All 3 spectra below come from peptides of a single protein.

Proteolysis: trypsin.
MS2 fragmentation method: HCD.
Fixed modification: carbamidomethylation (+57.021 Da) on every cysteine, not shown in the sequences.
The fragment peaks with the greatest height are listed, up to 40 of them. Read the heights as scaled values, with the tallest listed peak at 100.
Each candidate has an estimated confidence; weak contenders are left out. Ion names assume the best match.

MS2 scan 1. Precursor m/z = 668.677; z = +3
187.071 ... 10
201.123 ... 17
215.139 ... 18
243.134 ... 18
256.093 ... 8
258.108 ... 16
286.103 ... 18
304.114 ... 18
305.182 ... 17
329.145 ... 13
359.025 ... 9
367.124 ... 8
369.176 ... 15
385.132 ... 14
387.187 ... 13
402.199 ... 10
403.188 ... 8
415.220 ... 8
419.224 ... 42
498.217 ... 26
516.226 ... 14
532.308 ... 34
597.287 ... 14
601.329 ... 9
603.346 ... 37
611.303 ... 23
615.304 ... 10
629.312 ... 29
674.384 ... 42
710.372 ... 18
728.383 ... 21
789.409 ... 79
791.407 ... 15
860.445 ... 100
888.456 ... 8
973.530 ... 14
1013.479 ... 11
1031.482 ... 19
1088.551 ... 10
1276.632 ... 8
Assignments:
305.182: y_3 +SAK
419.224: y_4 +N
532.308: y_5 +I
603.346: y_6 +A
674.384: y_7 +A
789.409: y_8 +D
860.445: y_9 +A
973.530: y_10 +I
1088.551: y_11 +D
1276.632: y_13 +TS
243.134: b_2 +IE
516.226: b_5 +DGT
629.312: b_6 +I
728.383: b_7 +V
1031.482: b_10 +TSD
201.123: y_2-NH3
402.199: y_4-NH3
498.217: b_5-H2O
611.303: b_6-H2O
710.372: b_7-H2O
1013.479: b_10-H2O
215.139: a_2
187.071: int(AD)
258.108: int(ADA)
286.103: int(TSD-H2O)
304.114: int(TSD)
329.145: int(ADAA)
387.187: int(DGTI)
Best hit: IEDGTIVTSDIADAAINSAK - 99%

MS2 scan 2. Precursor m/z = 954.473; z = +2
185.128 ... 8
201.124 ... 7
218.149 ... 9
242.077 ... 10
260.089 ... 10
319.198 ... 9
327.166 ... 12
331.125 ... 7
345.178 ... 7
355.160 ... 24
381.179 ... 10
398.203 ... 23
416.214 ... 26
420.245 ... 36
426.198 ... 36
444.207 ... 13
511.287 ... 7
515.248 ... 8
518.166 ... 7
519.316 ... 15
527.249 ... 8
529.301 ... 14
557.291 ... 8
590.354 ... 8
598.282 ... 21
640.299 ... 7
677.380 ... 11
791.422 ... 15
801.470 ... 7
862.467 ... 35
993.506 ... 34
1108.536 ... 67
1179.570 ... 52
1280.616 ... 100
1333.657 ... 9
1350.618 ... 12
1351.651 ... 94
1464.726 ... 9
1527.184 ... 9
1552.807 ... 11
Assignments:
218.149: y_2 +AK
319.198: y_3 +T
420.245: y_4 +T
519.316: y_5 +V
590.354: y_6 +A
677.380: y_7 +S
791.422: y_8 +N
862.467: y_9 +A
993.506: y_10 +M
1108.536: y_11 +D
1179.570: y_12 +A
1280.616: y_13 +T
1351.651: y_14 +A
1464.726: y_15 +I
185.128: b_2 +IA
444.207: b_5 +DGS
557.291: b_6 +I
201.124: y_2-NH3
1333.657: y_14-H2O
426.198: b_5-H2O
416.214: a_5
529.301: a_6
242.077: int(DGS-H2O)
260.089: int(DGS)
331.125: int(ADGS)
Best hit: IADGSIATADMANSAVTTAK - 99%

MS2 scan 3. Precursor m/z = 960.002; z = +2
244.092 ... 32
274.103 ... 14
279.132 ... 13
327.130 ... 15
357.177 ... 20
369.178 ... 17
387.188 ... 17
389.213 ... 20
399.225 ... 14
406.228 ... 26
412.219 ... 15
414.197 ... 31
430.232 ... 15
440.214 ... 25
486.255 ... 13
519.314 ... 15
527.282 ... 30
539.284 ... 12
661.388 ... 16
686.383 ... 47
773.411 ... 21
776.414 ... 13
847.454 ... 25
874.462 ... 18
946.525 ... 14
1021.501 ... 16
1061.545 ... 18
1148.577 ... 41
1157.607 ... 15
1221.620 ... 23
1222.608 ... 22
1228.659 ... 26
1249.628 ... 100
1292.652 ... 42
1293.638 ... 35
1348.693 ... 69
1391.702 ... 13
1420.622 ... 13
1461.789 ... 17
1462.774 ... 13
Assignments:
406.228: y_4
519.314: y_5 +I
661.388: y_7 +AA
776.414: y_8 +D
847.454: y_9 +A
946.525: y_10 +V
1061.545: y_11 +D
1148.577: y_12 +S
1249.628: y_13 +T
1348.693: y_14 +V
1461.789: y_15 +I
357.177: b_4
773.411: y_16-NH3²⁺
440.214: b_5-H2O
244.092: int(ADG)
274.103: int(DGT)
387.188: int(DGTI)
Best hit: IADGTIVTSDVADAAITSAK - 99%

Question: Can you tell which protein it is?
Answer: Cell wall surface anchor family protein (Bd2872, Q6MJA9, Bdellovibrio bacteriovorus).

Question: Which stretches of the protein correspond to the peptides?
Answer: IADGTIVTSDVADAAITSAK (372-391), IEDGTIVTSDIADAAINSAK (392-411), IADGSIATADMANSAVTTAK (412-431).

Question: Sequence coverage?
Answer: That is 60 of 626 residues, so 10%.